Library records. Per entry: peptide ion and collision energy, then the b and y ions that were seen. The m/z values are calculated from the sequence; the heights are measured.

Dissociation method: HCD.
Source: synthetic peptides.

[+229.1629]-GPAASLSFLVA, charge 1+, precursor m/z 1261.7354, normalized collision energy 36
```
(287.192, 34) = b1;
(384.244, 17) = b2;
(455.282, 43) = b3;
(526.319, 65) = b4;
(613.351, 100) = b5;
(726.435, 43) = b6;
(813.467, 87) = b7;
(960.535, 50) = b8;
(1073.619, 27) = b9
```

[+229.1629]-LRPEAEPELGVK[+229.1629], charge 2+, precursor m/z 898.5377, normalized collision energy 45
```
(343.254, 65) = b1;
(376.276, 100) = y1;
(475.344, 11) = y2;
(499.355, 29) = b2;
(511.795, 4) = b7^2;
(532.366, 31) = y3;
(576.317, 7) = b8^2;
(645.450, 17) = y4;
(725.451, 27) = b4;
(796.488, 10) = b5;
(871.545, 20) = y6;
(925.530, 27) = b6;
(1151.626, 18) = b8;
(1321.731, 7) = b10
```

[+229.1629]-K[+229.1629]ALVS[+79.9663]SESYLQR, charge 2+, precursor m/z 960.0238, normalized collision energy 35
```
(175.119, 100) = y1;
(303.178, 12) = y2;
(416.262, 17) = y3;
(579.325, 17) = y4;
(587.428, 80) = b1;
(658.465, 47) = b2;
(666.357, 67) = y5;
(870.618, 30) = b4;
(882.432, 37) = y7
```

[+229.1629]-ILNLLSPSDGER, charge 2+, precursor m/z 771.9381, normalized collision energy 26
```
(175.119, 21) = y1;
(343.254, 33) = b1;
(361.183, 100) = y3;
(456.338, 17) = b2;
(476.210, 1) = y4;
(570.381, 12) = b3;
(660.295, 11) = y6;
(683.465, 18) = b4;
(747.327, 18) = y7;
(796.549, 24) = b5;
(860.411, 16) = y8;
(883.581, 23) = b6;
(973.495, 6) = y9;
(1067.666, 1) = b8;
(1087.538, 12) = y10;
(1182.693, 44) = b9;
(1200.622, 20) = y11;
(1368.757, 8) = b11
```

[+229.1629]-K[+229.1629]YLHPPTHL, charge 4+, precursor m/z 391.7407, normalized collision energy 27
```
(132.102, 10) = y1;
(269.161, 13) = y2;
(282.661, 70) = y5^2;
(294.218, 3) = b1^2;
(334.216, 10) = b4^3;
(370.208, 3) = y3;
(375.749, 23) = b2^2;
(432.291, 100) = b3^2;
(432.601, 8) = b7^3;
(467.261, 29) = y4;
(478.287, 7) = b8^3;
(500.821, 100) = b4^2;
(549.347, 2) = b5^2;
(564.314, 32) = y5;
(587.428, 1) = b1;
(648.397, 7) = b7^2;
(750.491, 2) = b2;
(863.576, 5) = b3;
(1000.634, 1) = b4
```

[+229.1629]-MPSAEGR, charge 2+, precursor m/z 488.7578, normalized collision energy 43
```
(175.119, 45) = y1;
(232.140, 100) = y2;
(308.656, 1) = y6^2;
(361.211, 72) = b1;
(432.220, 7) = y4;
(458.263, 5) = b2;
(519.252, 12) = y5;
(545.295, 28) = b3;
(616.305, 79) = y6;
(745.375, 11) = b5
```

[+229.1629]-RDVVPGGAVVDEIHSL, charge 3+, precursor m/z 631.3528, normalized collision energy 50
```
(110.071, 100) = imm H;
(132.102, 2) = y1;
(193.639, 3) = b1^2;
(219.134, 1) = y2;
(251.153, 38) = b2^2;
(300.687, 5) = b3^2;
(350.221, 6) = b4^2;
(356.193, 4) = y3;
(386.271, 6) = b1;
(398.748, 3) = b5^2;
(427.258, 7) = b6^2;
(455.769, 23) = b7^2;
(491.288, 25) = b8^2;
(501.298, 12) = b2;
(540.822, 6) = b9^2;
(590.356, 1) = b10^2;
(600.367, 7) = b3;
(647.869, 5) = b11^2;
(699.435, 8) = b4;
(910.531, 7) = b7;
(981.568, 9) = b8;
(1294.732, 3) = b11
```

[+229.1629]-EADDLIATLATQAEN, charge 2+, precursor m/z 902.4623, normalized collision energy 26
```
(133.061, 25) = y1;
(262.103, 23) = y2;
(333.140, 40) = y3;
(461.199, 33) = y4;
(562.247, 50) = y5;
(633.284, 33) = y6;
(660.304, 15) = b4;
(746.368, 18) = y7;
(773.388, 35) = b5;
(847.416, 10) = y8;
(886.472, 100) = b6;
(918.453, 10) = y9;
(957.509, 80) = b7;
(1058.557, 63) = b8;
(1171.641, 48) = b9;
(1242.678, 73) = b10;
(1343.726, 25) = b11;
(1471.784, 10) = b12;
(1542.821, 5) = b13
```

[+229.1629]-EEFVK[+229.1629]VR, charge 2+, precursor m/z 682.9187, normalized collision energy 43
```
(175.119, 100) = y1;
(274.187, 18) = y2;
(359.213, 65) = b1;
(439.295, 8) = y5^2;
(488.255, 77) = b2;
(503.816, 8) = y6^2;
(546.329, 17) = b5^2;
(595.863, 8) = b6^2;
(631.445, 9) = y3;
(635.324, 68) = b3;
(730.514, 9) = y4;
(734.392, 41) = b4;
(877.582, 19) = y5;
(1006.625, 22) = y6
```

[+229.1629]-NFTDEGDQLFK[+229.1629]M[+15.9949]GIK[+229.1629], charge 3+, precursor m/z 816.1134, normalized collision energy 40
```
(344.213, 80) = b1;
(376.276, 77) = y1;
(489.360, 13) = y2;
(491.282, 39) = b2;
(525.841, 2) = y5^2;
(546.381, 57) = y3;
(592.329, 27) = b3;
(599.375, 1) = y6^2;
(693.417, 5) = y4;
(707.356, 100) = b4;
(719.946, 2) = y8^2;
(836.399, 31) = b5;
(877.462, 18) = b11^2;
(893.420, 14) = b6;
(1008.447, 94) = b7;
(1036.032, 2) = b14^2;
(1136.506, 47) = b8;
(1249.590, 25) = b9;
(1396.658, 14) = b10
```

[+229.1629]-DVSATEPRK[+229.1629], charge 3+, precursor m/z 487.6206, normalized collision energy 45
```
(315.218, 64) = y3^2;
(345.197, 71) = b1;
(376.276, 100) = y1;
(444.266, 34) = b2;
(531.298, 62) = b3;
(558.832, 10) = y8^2;
(602.335, 43) = b4;
(703.382, 21) = b5;
(832.425, 16) = b6;
(929.478, 5) = b7
```

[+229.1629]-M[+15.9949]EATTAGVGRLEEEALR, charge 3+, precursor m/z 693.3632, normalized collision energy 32
```
(175.119, 100) = y1;
(288.203, 7) = y2;
(359.240, 44) = y3;
(377.206, 5) = b1;
(488.283, 32) = y4;
(506.248, 6) = b2;
(536.791, 3) = y9^2;
(577.285, 4) = b3;
(586.325, 4) = y10^2;
(610.319, 9) = b10^2;
(614.836, 5) = y11^2;
(617.325, 27) = y5;
(650.354, 21) = y12^2;
(700.878, 19) = y13^2;
(731.382, 9) = b12^2;
(746.368, 21) = y6;
(751.402, 12) = y14^2;
(779.381, 9) = b5;
(786.921, 41) = y15^2;
(795.903, 16) = b13^2;
(850.418, 12) = b6;
(851.442, 51) = y16^2;
(859.452, 34) = y7;
(860.425, 42) = b14^2;
(895.943, 32) = b15^2;
(907.439, 26) = b7;
(952.485, 26) = b16^2;
(1006.508, 4) = b8;
(1228.664, 8) = y11
```

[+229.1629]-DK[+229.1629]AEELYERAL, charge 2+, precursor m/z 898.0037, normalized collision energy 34
```
(203.139, 4) = y2;
(345.197, 42) = b1;
(359.240, 54) = y3;
(488.283, 8) = y4;
(516.292, 43) = b5^2;
(572.834, 44) = b6^2;
(651.346, 17) = y5;
(654.366, 29) = b7^2;
(702.455, 12) = b2;
(718.887, 39) = b8^2;
(725.909, 100) = y10^2;
(764.430, 41) = y6;
(773.492, 8) = b3;
(796.938, 45) = b9^2;
(832.456, 14) = b10^2;
(893.473, 22) = y7;
(902.535, 19) = b4;
(1022.515, 6) = y8;
(1031.577, 32) = b5;
(1093.552, 11) = y9;
(1144.661, 15) = b6;
(1436.767, 13) = b8;
(1450.810, 15) = y10
```